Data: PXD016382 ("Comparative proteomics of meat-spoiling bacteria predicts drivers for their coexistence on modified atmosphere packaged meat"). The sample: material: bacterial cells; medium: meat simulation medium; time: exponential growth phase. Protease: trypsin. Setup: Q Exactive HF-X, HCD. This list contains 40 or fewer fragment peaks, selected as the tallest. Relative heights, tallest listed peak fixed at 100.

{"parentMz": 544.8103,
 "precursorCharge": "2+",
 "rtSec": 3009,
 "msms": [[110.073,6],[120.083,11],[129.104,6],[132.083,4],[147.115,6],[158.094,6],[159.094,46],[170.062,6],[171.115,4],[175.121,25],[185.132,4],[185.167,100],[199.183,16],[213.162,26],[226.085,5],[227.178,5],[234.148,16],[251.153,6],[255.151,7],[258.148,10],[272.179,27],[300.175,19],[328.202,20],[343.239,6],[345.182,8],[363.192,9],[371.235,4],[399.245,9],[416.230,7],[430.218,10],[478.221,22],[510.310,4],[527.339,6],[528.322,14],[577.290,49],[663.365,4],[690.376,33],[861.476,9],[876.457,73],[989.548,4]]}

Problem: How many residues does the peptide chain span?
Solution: 9 amino acid residues.

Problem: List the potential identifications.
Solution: VIWIVDESK
ID confidence: near certain, 99%

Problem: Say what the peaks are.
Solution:
129.104,y1-H2O
147.115,y1
159.094,W immonium
185.167,a2
213.162,b2
234.148,y2
272.179,internal IW-CO
300.175,internal IW
345.182,y3-H2O
363.192,y3
399.245,b3
430.218,y7-NH3²⁺
478.221,y4
577.290,y5
690.376,y6
876.457,y7
989.548,y8

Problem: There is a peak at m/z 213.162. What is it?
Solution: The signal at m/z 213.162 is annotated b2: the first 2 residues (VI), charge 1+.

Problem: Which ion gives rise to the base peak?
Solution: Identity of m/z 185.167: a2 - the first 2 residues (VI), charge 1+, minus CO.

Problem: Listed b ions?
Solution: b2 and b3.

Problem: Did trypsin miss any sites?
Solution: No site was missed.